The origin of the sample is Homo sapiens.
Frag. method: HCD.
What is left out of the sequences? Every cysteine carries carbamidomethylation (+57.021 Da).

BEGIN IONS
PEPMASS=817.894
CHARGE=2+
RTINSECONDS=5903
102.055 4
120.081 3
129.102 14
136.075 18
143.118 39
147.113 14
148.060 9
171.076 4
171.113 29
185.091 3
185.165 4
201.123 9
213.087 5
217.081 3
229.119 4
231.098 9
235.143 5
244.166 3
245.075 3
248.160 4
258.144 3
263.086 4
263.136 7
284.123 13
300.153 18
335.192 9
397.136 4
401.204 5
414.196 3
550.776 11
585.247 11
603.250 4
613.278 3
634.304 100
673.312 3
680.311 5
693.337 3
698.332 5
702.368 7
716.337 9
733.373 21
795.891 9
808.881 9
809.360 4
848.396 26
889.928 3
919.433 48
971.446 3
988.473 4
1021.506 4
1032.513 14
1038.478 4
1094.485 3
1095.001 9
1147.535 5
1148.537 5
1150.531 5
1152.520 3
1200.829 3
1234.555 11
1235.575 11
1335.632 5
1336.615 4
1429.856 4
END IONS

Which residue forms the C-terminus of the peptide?
It is lysine (K).

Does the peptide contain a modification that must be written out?
Negative.

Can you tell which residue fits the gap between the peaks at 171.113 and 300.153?
Peak-to-peak difference 129.040; matches glutamate (E), residue mass 129.043.

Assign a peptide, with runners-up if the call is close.
GIETSDIADVPSDTSK
Conf.: 0.99

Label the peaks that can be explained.
634.304 -> y6; 919.433 -> y9; 143.118 -> a2; 171.113 -> b2; 848.396 -> y8; 733.373 -> y7; 300.153 -> b3; 1032.513 -> y10; 129.102 -> y1-H2O; 147.113 -> y1; 1234.555 -> y12; 585.247 -> b6-H2O; 335.192 -> y3; 201.123 -> internal DI-CO; 716.337 -> b7; 808.881 -> p-H2O^2; 231.098 -> internal ET; 1148.537 -> y11 13C; 1335.632 -> y13; 1147.535 -> y11; 698.332 -> b7-H2O; 213.087 -> internal ET-H2O; 401.204 -> b4; 102.055 -> immonium E; 229.119 -> internal DI; 603.250 -> b6; 185.091 -> internal PS; 217.081 -> internal DT

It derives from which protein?
1-phosphatidylinositol 4,5-bisphosphate phosphodiesterase beta-4 (PLCB4, Q15147), residues 856 to 871.

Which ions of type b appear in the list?
b2, b3, b4, b6 and b7.

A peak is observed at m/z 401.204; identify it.
m/z 401.204 is b4: the first 4 residues (GIET), charge 1+.

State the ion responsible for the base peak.
m/z 634.304 represents y6, namely the last 6 residues (PSDTSK), charge 1+.